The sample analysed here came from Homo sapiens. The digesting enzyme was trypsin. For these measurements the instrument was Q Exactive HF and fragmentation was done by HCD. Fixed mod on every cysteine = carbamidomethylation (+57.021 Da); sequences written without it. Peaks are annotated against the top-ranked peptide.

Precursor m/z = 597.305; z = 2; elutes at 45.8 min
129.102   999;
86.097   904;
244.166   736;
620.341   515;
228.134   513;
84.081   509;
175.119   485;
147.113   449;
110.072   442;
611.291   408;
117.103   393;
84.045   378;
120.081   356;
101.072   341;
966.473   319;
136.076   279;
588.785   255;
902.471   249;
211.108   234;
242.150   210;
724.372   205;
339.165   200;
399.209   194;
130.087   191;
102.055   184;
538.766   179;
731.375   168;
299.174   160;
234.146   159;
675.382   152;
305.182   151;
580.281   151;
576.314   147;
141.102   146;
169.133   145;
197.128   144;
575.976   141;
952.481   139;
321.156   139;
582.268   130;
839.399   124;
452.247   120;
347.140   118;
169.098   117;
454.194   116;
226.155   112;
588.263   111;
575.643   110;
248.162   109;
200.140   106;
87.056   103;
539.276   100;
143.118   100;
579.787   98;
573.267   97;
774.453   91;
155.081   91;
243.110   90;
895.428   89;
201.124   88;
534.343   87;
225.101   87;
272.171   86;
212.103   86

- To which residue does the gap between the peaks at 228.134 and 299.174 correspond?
  They sit 71.040 apart, and that matches alanine (A) (residue mass 71.037).

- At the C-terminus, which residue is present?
  Lysine, i.e. K.

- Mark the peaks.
  y1	147.113
y2	234.146
y3	305.182
y4	452.247
y6	620.341
y8	895.428
y9	966.473
b2	228.134
b3	299.174
y1-H2O	129.102
y1-NH3	130.087
y7-NH3	731.375
y9-CH4SO	902.471
y10-H2O^2+	538.766
b2-NH3	211.108
a2	200.140
p-NH3^2+	588.785
internal-QAM[Oxidation]	347.140
imm Q-NH3	84.045
imm K-NH3	84.081
imm Q	101.072
imm F	120.081

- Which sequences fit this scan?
  VQAM[Oxidation]QPAFASK (99%)

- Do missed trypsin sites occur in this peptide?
  Count: 0.